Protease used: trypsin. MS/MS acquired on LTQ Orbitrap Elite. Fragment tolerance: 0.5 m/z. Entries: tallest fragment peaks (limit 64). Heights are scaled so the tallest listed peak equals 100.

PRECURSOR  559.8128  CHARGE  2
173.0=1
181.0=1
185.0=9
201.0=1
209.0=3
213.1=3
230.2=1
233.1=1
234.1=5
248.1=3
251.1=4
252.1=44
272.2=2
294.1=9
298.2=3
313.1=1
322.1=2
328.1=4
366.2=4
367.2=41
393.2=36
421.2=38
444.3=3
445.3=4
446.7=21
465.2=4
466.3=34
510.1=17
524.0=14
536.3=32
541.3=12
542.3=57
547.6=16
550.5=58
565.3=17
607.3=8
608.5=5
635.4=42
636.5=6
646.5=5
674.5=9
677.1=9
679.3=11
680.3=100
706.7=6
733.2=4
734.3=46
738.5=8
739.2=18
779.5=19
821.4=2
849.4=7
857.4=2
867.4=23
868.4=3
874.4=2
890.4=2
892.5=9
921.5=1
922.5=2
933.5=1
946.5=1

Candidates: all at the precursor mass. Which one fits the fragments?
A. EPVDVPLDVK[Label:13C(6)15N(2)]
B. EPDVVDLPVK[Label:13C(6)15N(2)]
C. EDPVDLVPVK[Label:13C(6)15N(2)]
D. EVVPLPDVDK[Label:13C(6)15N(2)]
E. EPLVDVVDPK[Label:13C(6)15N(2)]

E, peptide EPLVDVVDPK[Label:13C(6)15N(2)]. b and y ions matched in the spectrum: 2 for A, 2 for B, 1 for C, 5 for D and 9 for E.

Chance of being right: 99%
Peak labels: 209.0 b2-H2O+, 234.1 y2-H2O+, 252.1 y2+, 322.1 b3-H2O+, 367.2 y3+, 421.2 b4-H2O+, 446.7 y8++, 466.3 y4+, 536.3 b5-H2O+, 550.5 parent-H2O++, 565.3 y5+, 635.4 b6-H2O+, 636.5 b6-H2O+ isotope, 680.3 y6+, 734.3 b7-H2O+, 779.5 y7+, 849.4 b8-H2O+, 867.4 b8+, 868.4 b8+ isotope, 892.5 y8+